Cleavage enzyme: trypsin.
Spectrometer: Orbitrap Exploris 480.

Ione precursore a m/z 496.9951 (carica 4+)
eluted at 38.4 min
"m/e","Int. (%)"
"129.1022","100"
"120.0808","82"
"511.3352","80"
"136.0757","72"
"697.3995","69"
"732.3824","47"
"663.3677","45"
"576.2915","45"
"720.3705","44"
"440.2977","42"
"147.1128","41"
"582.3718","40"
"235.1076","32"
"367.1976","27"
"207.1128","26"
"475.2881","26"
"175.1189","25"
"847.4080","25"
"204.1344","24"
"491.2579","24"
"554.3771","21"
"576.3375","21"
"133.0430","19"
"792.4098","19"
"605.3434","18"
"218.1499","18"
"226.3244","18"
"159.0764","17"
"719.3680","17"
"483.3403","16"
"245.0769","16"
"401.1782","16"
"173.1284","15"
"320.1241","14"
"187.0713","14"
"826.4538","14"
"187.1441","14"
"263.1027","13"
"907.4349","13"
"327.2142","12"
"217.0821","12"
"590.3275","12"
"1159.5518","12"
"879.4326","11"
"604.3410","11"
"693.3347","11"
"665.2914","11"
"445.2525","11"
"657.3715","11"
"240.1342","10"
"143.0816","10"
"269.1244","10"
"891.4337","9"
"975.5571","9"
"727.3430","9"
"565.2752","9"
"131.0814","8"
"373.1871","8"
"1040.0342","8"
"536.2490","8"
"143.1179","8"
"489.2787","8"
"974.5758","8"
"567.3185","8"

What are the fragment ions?
147.11 y1 +K; 204.13 y2 +G; 367.20 y3 +Y; 567.32 y5 +TV; 727.34 y6 +C[Carbamidomethyl]; 235.11 b2 +AY; 891.43 b7; 1159.55 b10 +PNG; 129.10 y1-18; 207.11 a2; 133.04 Imm-C(cam); 136.08 Imm-Y

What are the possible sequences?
{"AYVKEHYPNGVC[Carbamidomethyl]TVYGK": 0.99}

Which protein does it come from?
F-actin-capping protein subunit alpha-2 (Capza2, Q3T1K5), residues 130 to 146.

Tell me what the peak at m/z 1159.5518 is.
m/z 1159.5518 is labelled b10, which refers to the first 10 residues (AYVKEHYPNG), charge 1+.

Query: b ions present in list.
b2, b7 and b10.

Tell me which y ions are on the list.
y1, y2, y3, y5 and y6.